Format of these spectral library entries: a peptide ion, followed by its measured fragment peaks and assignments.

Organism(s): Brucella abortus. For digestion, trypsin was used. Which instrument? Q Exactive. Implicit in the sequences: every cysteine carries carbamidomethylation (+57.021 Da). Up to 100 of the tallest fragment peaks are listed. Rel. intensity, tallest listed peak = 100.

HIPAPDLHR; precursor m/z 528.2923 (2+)
#1 138.067:5
#2 158.092:1 = y1-NH3+
#3 166.062:2
#4 169.097:1 = int PA
#5 175.119:11 = y1+
#6 178.134:13
#7 181.062:1
#8 206.129:3
#9 212.520:3
#10 217.082:6
#11 223.156:70 = a2+
#12 234.124:1
#13 235.119:3
#14 245.077:9
#15 246.122:7
#16 251.149:32 = b2+
#17 312.176:1 = y2+
#18 316.114:4
#19 381.174:1 = int PAPD
#20 408.234:1 = y3-NH3+
#21 425.263:16 = y3+
#22 505.743:1
#23 519.255:4
#24 536.269:1
#25 577.309:1
#26 620.319:3 = y5-NH3+
#27 631.321:3 = b6+
#28 637.339:5 = y5+
#29 639.308:4
#30 640.316:7
#31 738.382:1
#32 739.384:6
#33 745.396:3
#34 787.417:1 = y7-H2O+
#35 788.406:4 = y7-NH3+
#36 789.397:1
#37 805.433:100 = y7+
#38 809.416:1
#39 810.423:5
#40 811.405:2
#41 853.364:1
#42 918.515:1 = y8+
#43 1032.536:3
P(correct): 99%

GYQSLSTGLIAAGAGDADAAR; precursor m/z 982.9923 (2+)
#1 136.076:5 = Y immonium
#2 175.120:6 = y1+
#3 193.098:7 = a2+
#4 198.088:7
#5 317.194:28 = y3+
#6 349.152:9 = b3+
#7 418.173:10 = b4-H2O+
#8 436.185:6 = b4+
#9 503.261:31 = y5+
#10 504.249:9
#11 675.304:7 = y7+
#12 746.343:8 = y8+
#13 803.368:47 = y9+
#14 804.361:5
#15 874.403:44 = y10+
#16 945.440:100 = y11+
#17 1058.524:57 = y12+
#18 1171.602:17 = y13+
#19 1228.635:50 = y14+
#20 1329.674:35 = y15+
#21 1416.707:71 = y16+
#22 1417.727:31
#23 1529.793:6 = y17+
#24 1616.799:7 = y18+
#25 1617.832:7
P(correct): 99%

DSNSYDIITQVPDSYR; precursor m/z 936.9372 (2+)
#1 129.103:11
#2 175.118:9 = y1+
#3 211.772:33
#4 343.199:9 = int ITQ
#5 404.144:14 = b4+
#6 425.214:17 = y3+
#7 554.287:9
#8 620.261:9 = y5-NH3+
#9 637.295:100 = y5+
#10 682.233:14 = b6+
#11 736.362:39 = y6+
#12 864.423:16 = y7+
#13 919.511:10
#14 965.475:88 = y8+
#15 1078.556:74 = y9+
#16 1191.631:27 = y10+
#17 1203.654:47
#18 1224.645:12
#19 1306.654:56 = y11+
P(correct): 99%

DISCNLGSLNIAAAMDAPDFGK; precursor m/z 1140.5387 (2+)
#1 229.119:12 = b2+
#2 248.070:10 = int SC
#3 298.142:7 = b3-H2O+
#4 306.008:8
#5 316.151:7 = b3+
#6 351.204:33 = y3+
#7 362.112:8 = int SCN
#8 475.200:7
#9 563.283:100 = y5+
#10 634.317:67 = y6+
#11 658.283:7
#12 703.305:32 = b6+
#13 749.344:13 = y7+
#14 880.390:41 = y8+
#15 951.430:54 = y9+
#16 1022.458:36 = y10+
#17 1093.492:56 = y11+
#18 1206.579:10 = y12+
#19 1320.622:35 = y13+
#20 1433.711:8 = y14+
#21 1521.758:8
#22 1577.755:42 = y16+
P(correct): 99%